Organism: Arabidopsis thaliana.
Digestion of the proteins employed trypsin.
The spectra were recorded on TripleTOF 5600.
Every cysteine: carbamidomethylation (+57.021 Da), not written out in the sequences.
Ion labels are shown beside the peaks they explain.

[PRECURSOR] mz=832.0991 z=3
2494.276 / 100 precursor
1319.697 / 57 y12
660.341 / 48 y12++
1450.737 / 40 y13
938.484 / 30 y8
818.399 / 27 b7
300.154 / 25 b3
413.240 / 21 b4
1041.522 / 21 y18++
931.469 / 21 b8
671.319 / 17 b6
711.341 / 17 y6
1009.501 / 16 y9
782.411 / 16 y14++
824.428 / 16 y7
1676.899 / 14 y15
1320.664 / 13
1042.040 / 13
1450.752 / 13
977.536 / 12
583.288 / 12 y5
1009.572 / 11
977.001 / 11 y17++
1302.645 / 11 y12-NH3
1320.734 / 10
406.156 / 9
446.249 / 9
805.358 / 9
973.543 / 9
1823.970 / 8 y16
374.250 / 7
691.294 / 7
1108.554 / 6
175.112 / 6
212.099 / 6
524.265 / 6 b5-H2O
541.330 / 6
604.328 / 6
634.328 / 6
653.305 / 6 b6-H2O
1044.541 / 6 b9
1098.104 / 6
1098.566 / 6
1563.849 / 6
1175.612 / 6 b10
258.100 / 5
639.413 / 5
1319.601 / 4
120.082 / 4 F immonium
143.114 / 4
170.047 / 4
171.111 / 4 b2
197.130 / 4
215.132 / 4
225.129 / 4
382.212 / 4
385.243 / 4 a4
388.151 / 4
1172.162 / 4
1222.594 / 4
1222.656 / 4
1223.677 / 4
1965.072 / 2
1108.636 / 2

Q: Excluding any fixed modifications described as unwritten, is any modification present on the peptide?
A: No, there is none to report.

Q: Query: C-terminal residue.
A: It is arginine (R).

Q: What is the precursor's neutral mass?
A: By the relation M = (m/z − 1.00728) × 3, M is 2493.275 Da.

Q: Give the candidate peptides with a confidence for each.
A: LGEIEEFILMPNVANLQHVGDR
ID confidence: very high

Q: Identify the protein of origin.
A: Clathrin heavy chain 1 (CHC1, Q0WNJ6), residues 1197 to 1218 (not unique: other genes encoding it, 2).